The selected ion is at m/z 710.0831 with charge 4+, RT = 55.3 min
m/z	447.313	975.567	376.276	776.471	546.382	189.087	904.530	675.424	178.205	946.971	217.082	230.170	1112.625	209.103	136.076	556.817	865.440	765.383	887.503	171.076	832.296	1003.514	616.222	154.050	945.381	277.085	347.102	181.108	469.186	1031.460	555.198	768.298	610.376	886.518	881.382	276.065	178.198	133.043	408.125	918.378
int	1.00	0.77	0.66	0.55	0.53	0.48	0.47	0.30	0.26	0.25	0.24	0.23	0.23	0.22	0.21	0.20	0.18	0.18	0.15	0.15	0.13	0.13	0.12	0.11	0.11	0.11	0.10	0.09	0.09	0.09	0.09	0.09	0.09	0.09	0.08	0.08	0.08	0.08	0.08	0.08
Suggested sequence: SEMEM[Oxidation]AHLYSLC[Carbamidomethyl]DAAHAQTEVAK[TMT6plex], probability 50%; alternatively SEM[Oxidation]EMAHLYSLC[Carbamidomethyl]DAAHAQTEVAK[TMT6plex], probability 45%
Positional isomers that this scan does not fully resolve.
Peak identities for the leading candidate: 133.043 imm C(cam), 136.076 imm Y, 181.108 int AH-CO, 189.087 a2+, 209.103 int AH, 217.082 b2+, 230.170 tag ion, 276.065 int C[Carbamidomethyl]D, 277.085 int EM[Oxidation], 347.102 int C[Carbamidomethyl]DA, 376.276 y1+, 408.125 int MEM[Oxidation], 447.313 y2+, 546.382 y3+, 556.817 y8++, 675.424 y4+, 765.383 y12++, 768.298 b7-CH4SO+, 776.471 y5+, 832.296 b7+, 865.440 y14++, 881.382 b8-CH4SO+, 886.518 y6-H2O+, 887.503 y6-NH3+, 904.530 y6+, 945.381 b8+, 946.971 y15++, 975.567 y7+, 1003.514 y16++, 1112.625 y8+

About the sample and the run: Species: Mus musculus. Recorded for this sample: run type: fraction series; material: liver; genotype: Hlcs floxed; time: 24 h fasted; tmt mix: eGFP-injected control and iCre-injected Hlcs liver knockout; fraction: 20. Protease used: trypsin. Measured on Orbitrap Fusion Lumos (HCD).